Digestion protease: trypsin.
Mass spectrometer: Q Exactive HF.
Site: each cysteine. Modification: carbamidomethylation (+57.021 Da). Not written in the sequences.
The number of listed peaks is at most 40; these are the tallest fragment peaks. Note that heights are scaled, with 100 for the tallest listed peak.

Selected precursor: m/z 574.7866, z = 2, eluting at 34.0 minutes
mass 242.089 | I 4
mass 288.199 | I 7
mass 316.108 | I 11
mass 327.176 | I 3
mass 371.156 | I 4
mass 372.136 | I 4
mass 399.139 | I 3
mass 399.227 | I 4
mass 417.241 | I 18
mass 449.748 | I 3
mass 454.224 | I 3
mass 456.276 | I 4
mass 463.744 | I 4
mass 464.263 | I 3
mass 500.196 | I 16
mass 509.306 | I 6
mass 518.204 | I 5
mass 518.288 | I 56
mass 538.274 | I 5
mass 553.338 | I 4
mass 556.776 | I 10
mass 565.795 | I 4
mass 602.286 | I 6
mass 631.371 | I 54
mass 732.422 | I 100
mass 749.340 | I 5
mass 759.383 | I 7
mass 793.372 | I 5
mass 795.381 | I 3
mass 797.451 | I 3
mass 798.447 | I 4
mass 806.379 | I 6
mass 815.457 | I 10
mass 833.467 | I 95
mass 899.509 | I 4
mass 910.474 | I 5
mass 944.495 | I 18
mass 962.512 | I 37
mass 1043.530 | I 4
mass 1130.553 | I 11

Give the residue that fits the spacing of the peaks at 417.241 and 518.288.
A residue mass of 101.048, that of threonine (T), matches the observed gap of 101.047.

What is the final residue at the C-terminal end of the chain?
R = arginine.

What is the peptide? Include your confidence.
DAETTLTELR
Reliability: 99%

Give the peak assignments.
{"y6": 732.422, "y7": 833.467, "y4": 518.288, "y5": 631.371, "y8": 962.512, "y8-H2O": 944.495, "y3": 417.241, "b5-H2O": 500.196, "b3": 316.108, "y7-H2O": 815.457, "y2": 288.199, "b5": 518.204, "y3-H2O": 399.227}

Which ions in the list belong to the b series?
b3 and b5.

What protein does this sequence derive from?
Keratin, type I cytoskeletal 18 (Krt18, P05784), residues 284 to 293.

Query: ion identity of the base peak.
It is y6 at m/z 732.422: the last 6 residues (TLTELR), charge 1+.

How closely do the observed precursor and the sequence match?
Theoretical m/z = 574.7933, thus error = -11.7 ppm.